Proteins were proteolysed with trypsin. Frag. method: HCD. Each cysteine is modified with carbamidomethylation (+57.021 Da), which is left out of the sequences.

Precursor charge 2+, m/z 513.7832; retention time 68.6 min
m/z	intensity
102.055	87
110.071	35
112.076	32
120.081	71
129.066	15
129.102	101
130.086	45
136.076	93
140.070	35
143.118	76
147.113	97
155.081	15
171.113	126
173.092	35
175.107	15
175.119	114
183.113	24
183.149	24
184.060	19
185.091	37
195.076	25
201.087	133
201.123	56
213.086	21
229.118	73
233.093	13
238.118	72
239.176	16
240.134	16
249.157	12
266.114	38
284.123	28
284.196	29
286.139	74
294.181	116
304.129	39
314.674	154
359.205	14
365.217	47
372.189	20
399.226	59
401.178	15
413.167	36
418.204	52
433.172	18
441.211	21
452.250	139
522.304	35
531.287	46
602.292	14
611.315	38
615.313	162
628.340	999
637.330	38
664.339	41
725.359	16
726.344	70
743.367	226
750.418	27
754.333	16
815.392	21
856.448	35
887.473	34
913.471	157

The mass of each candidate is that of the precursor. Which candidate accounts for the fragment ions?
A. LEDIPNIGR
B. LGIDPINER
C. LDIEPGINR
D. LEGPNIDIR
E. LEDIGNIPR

Result: B, LGIDPINER. Number of matched b and y ions: 2 for A, 12 for B, 3 for C, 2 for D and 2 for E.

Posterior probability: 99%
Peak assignments: 102.055 [Imm-E] | 143.118 [a2] | 171.113 [b2] | 175.119 [y1] | 185.091 [int. DP-28] | 201.123 [int. ID-28] | 213.086 [int. DP] | 229.118 [int. ID] | 284.196 [b3] | 286.139 [int. GID] | 314.674 [y5(2+)] | 372.189 [y6(2+)] | 399.226 [b4] | 401.178 [y3-17] | 418.204 [y3] | 531.287 [y4] | 611.315 [y5-17] | 628.340 [y5] | 725.359 [y6-18] | 726.344 [y6-17] | 743.367 [y6] | 856.448 [y7] | 913.471 [y8]